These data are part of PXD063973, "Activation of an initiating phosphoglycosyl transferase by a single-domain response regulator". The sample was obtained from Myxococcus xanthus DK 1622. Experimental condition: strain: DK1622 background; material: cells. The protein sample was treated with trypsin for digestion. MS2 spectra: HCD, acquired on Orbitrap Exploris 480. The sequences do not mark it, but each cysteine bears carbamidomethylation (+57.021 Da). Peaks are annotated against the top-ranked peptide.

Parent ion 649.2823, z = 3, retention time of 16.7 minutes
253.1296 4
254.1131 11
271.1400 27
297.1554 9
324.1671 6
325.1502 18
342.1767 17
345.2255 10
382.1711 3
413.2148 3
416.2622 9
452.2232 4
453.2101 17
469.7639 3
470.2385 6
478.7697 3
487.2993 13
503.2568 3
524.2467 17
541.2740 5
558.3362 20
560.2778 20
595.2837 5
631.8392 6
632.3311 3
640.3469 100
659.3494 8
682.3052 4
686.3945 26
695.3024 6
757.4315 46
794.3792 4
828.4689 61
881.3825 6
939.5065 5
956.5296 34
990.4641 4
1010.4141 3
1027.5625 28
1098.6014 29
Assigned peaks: 695.3024 y6; 881.3825 y7 +W; 1010.4141 y8 +E; 682.3052 y12 2+
ID: NENGPAPAGQEWTCASEK - 60%
Probably mixed in: QAAAQAAQAAAGLR, 2+, precursor 649.35. Ions: 271.1400 b3; 342.1767 b4; 345.2255 y3; 416.2622 y4; 470.2385 b5; 487.2993 y5; 541.2740 b6; 558.3362 y6; 686.3945 y7; 757.4315 y8; 828.4689 y9; 956.5296 y10; 1027.5625 y11; 1098.6014 y12